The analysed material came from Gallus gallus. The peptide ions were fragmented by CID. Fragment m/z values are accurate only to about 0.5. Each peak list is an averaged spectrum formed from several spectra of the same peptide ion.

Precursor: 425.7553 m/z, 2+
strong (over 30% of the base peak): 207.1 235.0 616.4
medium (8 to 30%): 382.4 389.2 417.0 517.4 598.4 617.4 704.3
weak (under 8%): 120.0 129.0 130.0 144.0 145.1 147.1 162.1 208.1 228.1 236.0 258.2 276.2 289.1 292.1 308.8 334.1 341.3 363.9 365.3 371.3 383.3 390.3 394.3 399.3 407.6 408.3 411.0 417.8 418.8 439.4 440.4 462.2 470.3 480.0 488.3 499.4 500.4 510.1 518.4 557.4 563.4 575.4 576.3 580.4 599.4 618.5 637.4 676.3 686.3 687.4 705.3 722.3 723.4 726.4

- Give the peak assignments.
  y1+: 147.1
y2+: 276.2
y3+: 389.2
y4+: 517.4
y5+: 616.4
y6++: 382.4
b2+: 235.0
b3+: 334.1
b5+: 575.4
b6+: 704.3
y1-H2O+: 129.0
y1-NH3+: 130.0
y2-H2O+: 258.2
y3-H2O+: 371.3
y4-H2O+: 499.4
y5-H2O+: 598.4
b5-H2O+: 557.4
b6-H2O+: 686.3
a2+: 207.1
precursor-H2O++: 417.0
y3+ 13C: 390.3
y4-H2O+ 13C: 500.4
y4+ 13C: 518.4
b5+ 13C: 576.3
y5+ 13C: 617.4
b6+ 13C: 705.3

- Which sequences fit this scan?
    SFVKLEK 99%

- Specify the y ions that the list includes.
  y1, y2, y3, y4, y5 and y6.

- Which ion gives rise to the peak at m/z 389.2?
  m/z 389.2: y3+, the last 3 residues (LEK), charge 1+.